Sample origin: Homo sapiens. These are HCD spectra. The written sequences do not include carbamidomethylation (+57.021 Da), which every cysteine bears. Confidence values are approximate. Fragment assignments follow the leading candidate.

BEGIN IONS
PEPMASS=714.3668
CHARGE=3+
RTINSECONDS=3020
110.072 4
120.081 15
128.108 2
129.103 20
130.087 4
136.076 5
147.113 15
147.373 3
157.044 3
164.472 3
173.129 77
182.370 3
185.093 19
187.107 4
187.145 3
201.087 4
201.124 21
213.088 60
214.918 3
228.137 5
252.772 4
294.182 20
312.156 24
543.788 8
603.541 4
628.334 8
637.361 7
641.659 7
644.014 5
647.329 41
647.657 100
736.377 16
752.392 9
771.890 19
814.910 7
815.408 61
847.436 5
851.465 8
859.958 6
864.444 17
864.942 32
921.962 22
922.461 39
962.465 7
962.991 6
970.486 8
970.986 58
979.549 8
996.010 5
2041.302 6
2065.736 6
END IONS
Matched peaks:
- 147.113: y1 +K
- 294.182: y2 +F
- 637.361: y5 +LTQ[Deamidated]
- 752.392: y6 +D
- 851.465: y7 +V
- 979.549: y8 +K
- 628.334: y10^2 +FE
- 736.377: y12^2 +TD
- 771.890: y13^2 +A
- 815.408: y14^2 +S
- 864.942: y15^2 +V
- 922.461: y16^2 +D
- 970.986: y17^2 +P
- 647.657: y17^3
- 201.124: b2 +SL
- 129.103: y1-H2O
- 130.087: y1-NH3
- 962.465: y17-NH3^2
- 173.129: a2
- 185.093: int PD-CO
- 187.107: int VS
- 213.088: int PD
- 312.156: int PDV
- 120.081: imm F
Sequences that fit:
* SLPDVSATDFEKVDLTQ[Deamidated]FK, probability 90%
Modifications: deamidation on Q17 | Elemental formula: C96H149N21O34 | Monoisotopic mass: 2140.0576 Da | Share of listed intensity explained: 77% | Bond coverage: 13 of 18 | Species: Homo sapiens | Measured neutral mass: 2140.079 Da | Residues whose order the peaks leave open: S1-L2, T8-D9, F10-E11, L15-Q17